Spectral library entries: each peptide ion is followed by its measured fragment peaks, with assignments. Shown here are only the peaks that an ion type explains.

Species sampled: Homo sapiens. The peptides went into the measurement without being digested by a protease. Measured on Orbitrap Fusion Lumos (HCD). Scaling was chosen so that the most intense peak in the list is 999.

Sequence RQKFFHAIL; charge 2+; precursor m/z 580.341
110.071 105 immonium H
120.081 49 immonium F
157.134 59 internal AI-28
185.128 43 internal AI
209.103 53 internal HA
245.186 34 y2
285.135 24 internal FH
285.166 16 b2
413.262 20 b3
413.727 28 b6-18(2+)
414.225 30 b6-18(2+) M+1
422.732 312 b6(2+)
449.247 62 b7-18(2+)
449.741 54 b7-17(2+)
453.281 29 y4
458.251 999 b7(2+)
505.790 21 b8-18(2+)
514.793 569 b8(2+)
542.319 17 b4-18
560.333 30 b4
571.335 53 precursor-18(2+)
571.833 63 precursor-17(2+)
679.404 53 a5
707.401 72 b5
816.464 28 a6
844.457 120 b6
887.502 22 a7
915.503 63 b7
Chance of being right: 0.99

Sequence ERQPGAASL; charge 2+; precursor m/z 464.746
131.082 43 internal AS-28
132.102 424 y1
141.066 29 internal AS-18
155.082 33 internal PG
159.076 122 internal AS
201.123 122 y2-18
219.134 742 y2
226.119 61 internal QP
269.124 57 b2-17
272.160 81 y3-18
275.640 46 b5-18(2+)
284.645 53 b5(2+)
286.152 85 b2
290.171 37 y3
297.156 30 internal PGAA
311.159 28 b6-18(2+)
320.164 98 b6(2+)
346.678 41 b7-18(2+)
355.683 94 b7(2+)
386.214 33 a3
390.193 70 b8-18(2+)
396.200 40 b3-18
399.199 85 b8(2+)
414.209 163 b3
455.738 51 precursor-18(2+)
497.274 28 y6-18
515.280 62 y6
550.274 68 b5-18
568.283 147 b5
621.312 166 b6-18
639.321 657 b6
682.363 519 a7
692.348 133 b7-18
710.358 999 b7
769.395 174 a8
779.380 272 b8-18
797.390 471 b8
Chance of being right: 0.99

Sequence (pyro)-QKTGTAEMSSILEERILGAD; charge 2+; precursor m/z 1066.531
222.123 89 b2-18
240.134 274 b2
242.113 58 internal TGT-18
260.123 77 internal TGT
323.171 126 b3-18
331.160 60 internal TGTA
341.182 190 b3
359.155 51 internal GTAE
380.193 74 b4-18
398.202 129 b4
471.257 74 a5
481.240 272 b5-18
499.252 69 b5
542.294 60 a6
552.277 206 b6-18
570.288 93 b6
644.372 312 y6
671.335 62 a7
681.320 142 b7-18
699.332 217 b7
773.416 406 y7
812.355 85 b8-18
822.901 149 b15(2+)
830.372 140 b8
879.443 136 b16(2+)
899.390 120 b9-18
902.458 527 y8
917.397 121 b9
935.981 58 b17(2+)
964.490 56 b18(2+)
986.422 54 b10-18
1000.011 110 b19(2+)
1015.541 904 y9
1057.523 290 precursor-18(2+)
1128.623 304 y10
1215.656 609 y11
1285.671 95 y12-17
1302.689 999 y12
1415.727 49 y13-18
1433.728 856 y13
1544.749 82 y14-18
1545.755 90 y14-17
1562.771 596 y14
1633.808 491 y15
1734.849 91 y16
1791.876 96 y17
Chance of being right: 0.99